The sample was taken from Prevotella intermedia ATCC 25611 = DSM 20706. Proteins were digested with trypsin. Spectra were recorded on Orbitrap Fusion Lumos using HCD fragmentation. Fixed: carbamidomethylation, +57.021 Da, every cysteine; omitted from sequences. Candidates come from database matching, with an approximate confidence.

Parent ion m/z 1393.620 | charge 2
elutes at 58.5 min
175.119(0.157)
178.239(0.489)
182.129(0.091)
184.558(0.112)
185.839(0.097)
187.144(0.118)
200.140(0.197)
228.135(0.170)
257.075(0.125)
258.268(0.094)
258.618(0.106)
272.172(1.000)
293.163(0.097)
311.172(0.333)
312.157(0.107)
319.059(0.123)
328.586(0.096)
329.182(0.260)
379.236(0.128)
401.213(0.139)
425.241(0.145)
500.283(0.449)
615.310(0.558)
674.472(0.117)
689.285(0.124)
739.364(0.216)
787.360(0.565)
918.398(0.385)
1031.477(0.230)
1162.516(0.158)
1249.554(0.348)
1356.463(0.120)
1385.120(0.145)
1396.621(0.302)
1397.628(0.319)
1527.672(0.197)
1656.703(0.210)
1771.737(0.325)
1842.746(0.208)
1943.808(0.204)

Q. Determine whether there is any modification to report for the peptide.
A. None.

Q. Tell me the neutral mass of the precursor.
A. 2785.225 Da = 2 × (m/z − 1.00728).

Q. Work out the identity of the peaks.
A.
  175.119 y1+
  200.140 a2+
  228.135 b2+
  272.172 y2+
  311.172 b3-H2O+
  312.157 b3-NH3+
  329.182 b3+
  401.213 y3+
  425.241 b4-NH3+
  500.283 y4+
  615.310 y5+
  739.364 b7-NH3+
  787.360 y7+
  918.398 y8+
  1031.477 y9+
  1162.516 y10+
  1249.554 y11+
  1385.120 prec-NH3++
  1396.621 y12+
  1397.628 y12+ iso1
  1527.672 y13+
  1656.703 y14+
  1771.737 y15+
  1943.808 y17+

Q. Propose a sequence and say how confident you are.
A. QVTIENASTADEMFSMLMGDDVEPR, 99%

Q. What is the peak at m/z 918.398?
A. Assignment for m/z 918.398: y8+, i.e. the last 8 residues (MGDDVEPR), charge 1+.